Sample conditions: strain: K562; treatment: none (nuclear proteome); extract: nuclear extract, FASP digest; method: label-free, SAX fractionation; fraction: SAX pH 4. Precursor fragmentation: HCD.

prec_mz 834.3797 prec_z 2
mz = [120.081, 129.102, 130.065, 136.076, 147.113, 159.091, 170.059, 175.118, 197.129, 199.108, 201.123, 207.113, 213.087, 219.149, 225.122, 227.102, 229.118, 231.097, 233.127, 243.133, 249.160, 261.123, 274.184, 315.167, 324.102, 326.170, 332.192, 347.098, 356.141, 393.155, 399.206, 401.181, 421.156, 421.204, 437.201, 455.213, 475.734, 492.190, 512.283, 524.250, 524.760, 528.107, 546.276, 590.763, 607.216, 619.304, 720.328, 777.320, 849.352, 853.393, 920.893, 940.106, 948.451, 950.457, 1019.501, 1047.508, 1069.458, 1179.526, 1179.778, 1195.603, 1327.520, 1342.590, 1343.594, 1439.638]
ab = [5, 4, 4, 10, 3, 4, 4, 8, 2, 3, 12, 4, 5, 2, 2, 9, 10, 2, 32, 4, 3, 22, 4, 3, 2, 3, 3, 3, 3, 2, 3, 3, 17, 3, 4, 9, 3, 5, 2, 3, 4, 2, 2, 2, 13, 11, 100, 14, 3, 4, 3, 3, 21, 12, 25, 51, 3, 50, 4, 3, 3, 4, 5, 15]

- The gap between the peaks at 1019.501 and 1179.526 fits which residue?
  The step is 160.025; cysteine (C) with carbamidomethylation has residue mass 160.031 and matches it.

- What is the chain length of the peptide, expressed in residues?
  The peptide is 14 residues long.

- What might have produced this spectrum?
  1. VEPYC[Carbamidomethyl]ADITSEEVR [confident, 99%]

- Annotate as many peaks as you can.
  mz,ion
136.076,immonium Y
175.118,y1
199.108,internal EP-CO
201.123,a2
227.102,internal EP
229.118,b2
233.127,internal PY-CO
261.123,internal PY
274.184,y2
324.102,internal YC[Carbamidomethyl]
326.170,b3
347.098,internal C[Carbamidomethyl]AD
421.156,internal PYC[Carbamidomethyl]
492.190,internal PYC[Carbamidomethyl]A
607.216,internal PYC[Carbamidomethyl]AD
619.304,y5
720.328,y12^2
948.451,y8
1019.501,y9
1179.526,y10
1342.590,y11
1343.594,y11 iso1
1439.638,y12

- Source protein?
  Transcriptional adapter 3 (TADA3, O75528), residues 158 to 171.

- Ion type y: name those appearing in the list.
  y1, y2, y5, y8, y9, y10, y11 and y12.

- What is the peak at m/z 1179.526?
  You are looking at y10 at m/z 1179.526, which corresponds to the last 10 residues (CADITSEEVR), charge 1+.

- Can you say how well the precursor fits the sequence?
  Against the calculated m/z of 834.3827, the error is -3.6 ppm.